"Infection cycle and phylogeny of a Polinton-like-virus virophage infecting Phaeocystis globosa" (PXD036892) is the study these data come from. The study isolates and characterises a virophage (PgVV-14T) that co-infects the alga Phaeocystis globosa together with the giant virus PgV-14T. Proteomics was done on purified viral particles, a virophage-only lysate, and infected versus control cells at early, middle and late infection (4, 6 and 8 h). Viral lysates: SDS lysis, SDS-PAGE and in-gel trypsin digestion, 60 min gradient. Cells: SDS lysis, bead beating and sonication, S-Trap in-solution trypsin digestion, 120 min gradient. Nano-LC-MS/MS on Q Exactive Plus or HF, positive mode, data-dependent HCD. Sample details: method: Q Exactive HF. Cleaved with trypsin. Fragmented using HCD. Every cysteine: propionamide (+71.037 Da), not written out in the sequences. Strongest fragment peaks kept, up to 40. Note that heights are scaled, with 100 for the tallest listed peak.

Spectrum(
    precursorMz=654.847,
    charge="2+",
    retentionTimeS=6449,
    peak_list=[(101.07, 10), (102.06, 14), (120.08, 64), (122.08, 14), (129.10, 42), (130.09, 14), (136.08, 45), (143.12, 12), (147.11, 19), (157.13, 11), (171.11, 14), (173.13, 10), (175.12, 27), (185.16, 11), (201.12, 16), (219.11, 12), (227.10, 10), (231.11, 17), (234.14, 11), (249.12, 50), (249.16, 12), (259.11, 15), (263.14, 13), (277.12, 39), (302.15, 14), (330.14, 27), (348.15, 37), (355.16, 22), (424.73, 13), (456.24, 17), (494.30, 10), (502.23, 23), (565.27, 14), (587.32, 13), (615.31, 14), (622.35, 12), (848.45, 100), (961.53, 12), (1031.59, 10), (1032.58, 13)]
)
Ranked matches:
1. EFALPEQFISK (confident, 99%)
Modified residues: none; Chemical formula: C62H93N13O18; Calculated monoisotopic mass: 1307.6762 Da; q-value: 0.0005; From protein: C-CAP/cofactor C-like domain-containing protein (PANT1444_LOCUS18842, A0A7S0I044); Position in protein: 222-232; Observed mass: 1307.679 Da
Peak assignments:
101.07: immonium Q
102.06: a1
120.08: immonium F
129.10: y1-H2O
130.09: y1-NH3
147.11: y1
173.13: internal IS-CO
201.12: internal IS
219.11: internal FA
227.10: internal PE
234.14: y2
249.12: a2
259.11: b2-H2O
277.12: b2
330.14: b3-H2O
348.15: b3
355.16: internal PEQ
424.73: y7++
494.30: y4
502.23: internal PEQF
615.31: internal PEQFI
622.35: y5
848.45: y7
961.53: y8
1032.58: y9